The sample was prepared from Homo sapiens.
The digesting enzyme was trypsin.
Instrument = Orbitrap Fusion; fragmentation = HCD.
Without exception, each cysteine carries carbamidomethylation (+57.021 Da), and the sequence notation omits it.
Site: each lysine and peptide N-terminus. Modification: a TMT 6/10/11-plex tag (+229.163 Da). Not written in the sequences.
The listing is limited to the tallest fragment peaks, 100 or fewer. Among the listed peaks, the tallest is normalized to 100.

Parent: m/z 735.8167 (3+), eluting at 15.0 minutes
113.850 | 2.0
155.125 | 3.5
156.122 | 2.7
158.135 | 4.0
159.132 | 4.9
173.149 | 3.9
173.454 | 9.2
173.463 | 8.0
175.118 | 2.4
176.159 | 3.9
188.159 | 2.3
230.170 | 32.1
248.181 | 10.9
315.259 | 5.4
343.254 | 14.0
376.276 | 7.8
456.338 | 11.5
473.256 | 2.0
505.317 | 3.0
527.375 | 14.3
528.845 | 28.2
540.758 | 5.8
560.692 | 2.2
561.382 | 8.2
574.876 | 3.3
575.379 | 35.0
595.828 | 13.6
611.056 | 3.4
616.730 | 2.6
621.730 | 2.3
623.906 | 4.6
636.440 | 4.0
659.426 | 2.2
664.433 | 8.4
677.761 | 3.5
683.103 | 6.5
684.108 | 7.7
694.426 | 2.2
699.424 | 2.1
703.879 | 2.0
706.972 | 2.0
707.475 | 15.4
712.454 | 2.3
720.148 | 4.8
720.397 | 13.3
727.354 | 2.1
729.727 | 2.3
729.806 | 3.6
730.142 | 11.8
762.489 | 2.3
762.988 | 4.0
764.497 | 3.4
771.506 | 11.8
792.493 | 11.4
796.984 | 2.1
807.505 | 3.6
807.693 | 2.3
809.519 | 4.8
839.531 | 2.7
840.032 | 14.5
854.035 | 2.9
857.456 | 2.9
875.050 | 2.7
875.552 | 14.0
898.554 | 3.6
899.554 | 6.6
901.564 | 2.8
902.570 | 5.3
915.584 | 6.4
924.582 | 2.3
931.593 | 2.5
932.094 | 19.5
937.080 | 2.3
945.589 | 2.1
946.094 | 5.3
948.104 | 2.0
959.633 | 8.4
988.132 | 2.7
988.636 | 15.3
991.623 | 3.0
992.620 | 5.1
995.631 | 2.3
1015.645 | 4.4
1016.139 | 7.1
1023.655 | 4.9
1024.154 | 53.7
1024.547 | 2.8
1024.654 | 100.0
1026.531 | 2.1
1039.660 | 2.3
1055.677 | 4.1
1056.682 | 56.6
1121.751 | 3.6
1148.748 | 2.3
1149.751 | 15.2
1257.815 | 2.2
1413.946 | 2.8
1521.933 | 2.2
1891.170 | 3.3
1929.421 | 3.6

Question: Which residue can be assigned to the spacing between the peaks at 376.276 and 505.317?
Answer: The two peaks differ by 129.041; this matches glutamate (E), residue mass 129.043.

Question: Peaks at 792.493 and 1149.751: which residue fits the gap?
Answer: The observed gap, 357.258, agrees with the residue mass of lysine (K) with a TMT 6/10/11-plex tag, 357.258.

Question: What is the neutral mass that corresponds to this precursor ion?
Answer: Taking the proton mass 1.00728 off the m/z and then multiplying by 3 gives 2204.428 Da.

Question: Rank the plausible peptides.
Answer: LLAHQKPPKEK
Confidence in the match: very strong, 99%

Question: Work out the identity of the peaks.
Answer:
230.170 whole tag
315.259 a_1+
343.254 b_1+
376.276 y_1+
456.338 b_2+
505.317 y_2+
527.375 b_3+
528.845 y_5++
575.379 b_6++
621.730 y_10+++
623.906 b_7++
636.440 a_4+
664.433 b_4+
707.475 y_6++
729.806 parent-H2O+++
730.142 parent-NH3+++
762.988 y_7-NH3++
764.497 a_5+
771.506 y_7++
792.493 b_5+
840.032 y_8++
875.552 y_9++
915.584 b_10++
932.094 y_10++
959.633 y_4+
1039.660 y_5-NH3+
1056.682 y_5+
1121.751 a_6+
1149.751 b_6+
1413.946 y_6+